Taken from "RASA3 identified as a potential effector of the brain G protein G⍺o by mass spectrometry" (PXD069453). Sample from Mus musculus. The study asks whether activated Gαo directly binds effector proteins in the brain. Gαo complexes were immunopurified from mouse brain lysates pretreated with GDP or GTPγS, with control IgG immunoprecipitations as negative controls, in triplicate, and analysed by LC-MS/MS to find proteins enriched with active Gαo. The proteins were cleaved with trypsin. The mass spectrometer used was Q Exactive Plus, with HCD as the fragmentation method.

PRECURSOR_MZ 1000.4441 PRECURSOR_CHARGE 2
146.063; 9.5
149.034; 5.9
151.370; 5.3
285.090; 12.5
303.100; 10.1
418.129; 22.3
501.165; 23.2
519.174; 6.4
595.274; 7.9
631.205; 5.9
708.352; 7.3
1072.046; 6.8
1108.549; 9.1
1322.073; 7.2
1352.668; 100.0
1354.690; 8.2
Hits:
#1 [+42.0106]-MEDTEPFSAELLSAMMR (low)
Assigned peaks: a1 = 146.063; b2-18 = 285.090; b2 = 303.100; b3 = 418.129; b4-18 = 501.165; b4 = 519.174; y5 = 595.274; y6 = 708.352; y10 = 1108.549; y12 = 1352.668